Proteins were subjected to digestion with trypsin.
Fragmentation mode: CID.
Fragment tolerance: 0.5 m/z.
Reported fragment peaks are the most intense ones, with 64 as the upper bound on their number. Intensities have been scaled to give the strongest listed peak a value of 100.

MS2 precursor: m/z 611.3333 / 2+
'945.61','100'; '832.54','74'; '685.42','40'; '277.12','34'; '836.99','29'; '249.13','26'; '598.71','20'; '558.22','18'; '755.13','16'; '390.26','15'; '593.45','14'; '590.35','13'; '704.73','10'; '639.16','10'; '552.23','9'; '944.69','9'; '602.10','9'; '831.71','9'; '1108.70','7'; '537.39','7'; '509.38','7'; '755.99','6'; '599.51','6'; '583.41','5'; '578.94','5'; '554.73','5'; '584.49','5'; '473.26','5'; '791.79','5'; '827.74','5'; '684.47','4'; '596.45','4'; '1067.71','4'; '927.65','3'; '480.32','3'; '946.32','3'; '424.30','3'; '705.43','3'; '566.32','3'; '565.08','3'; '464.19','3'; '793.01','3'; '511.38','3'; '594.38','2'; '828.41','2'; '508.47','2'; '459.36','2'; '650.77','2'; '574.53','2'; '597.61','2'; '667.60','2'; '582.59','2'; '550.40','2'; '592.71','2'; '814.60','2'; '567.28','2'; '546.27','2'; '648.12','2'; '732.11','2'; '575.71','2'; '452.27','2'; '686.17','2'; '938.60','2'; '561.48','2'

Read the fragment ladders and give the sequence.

Neutral precursor mass: 1220.652 Da, from m/z 611.3333 at charge 2+.

From the C-terminus, the y series, with water plus one proton (19.018) as its origin:
y 511.38: +492.36 = a gap that this step does not resolve
y 685.42: +174.04 = a mass that would fit S + S
y 832.54: +147.12 = F
y 945.61: +113.07 = L/I
y 1108.70: +163.09 = Y
The last y ion falls 112.96 short of MH+, which corresponds to L/I

b series, N-terminal residue first, counted from a proton (1.007):
b2 277.12: +276.11 = perhaps E + F, or E + M(+15.99), or L/I + Y (order unknown)
b3 390.26: +113.14 = L/I
b4 537.39: +147.13 = F
b 938.60: +401.21 = a gap that this step does not resolve
b 1067.71: +129.11 = E
What is left from the last b ion to MH+ less water: 135.94 = a gap that this step does not resolve

Joining the ladders at b 938.60 and y 511.38: 227.31 = perhaps A + R, or K/Q + V, or L/I + N (order unknown)

What the steps support is LYLF{174.04}{227.31}E{135.94}; they leave the rest open. L stands for leucine or isoleucine, which have the same mass.

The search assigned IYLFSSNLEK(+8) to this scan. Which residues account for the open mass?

Gap 174.04 -> SS (174.064)
Gap 227.31 -> NL (227.127)
Gap 135.94 -> K(+8) (136.109)
Its calculated mass is 1220.653 Da, and the precursor gives 1220.652.

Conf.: very strong
Annotated peaks: a2+ (249.13), b2+ (277.12), b3+ (390.26), a4+ (509.38), y4+ (511.38), b4+ (537.39), a5+ (596.45), y6+ (685.42), y7+ (832.54), y8-H2O+ (927.65), b8+ (938.60), y8+ (945.61), b9+ (1067.71), y9+ (1108.70)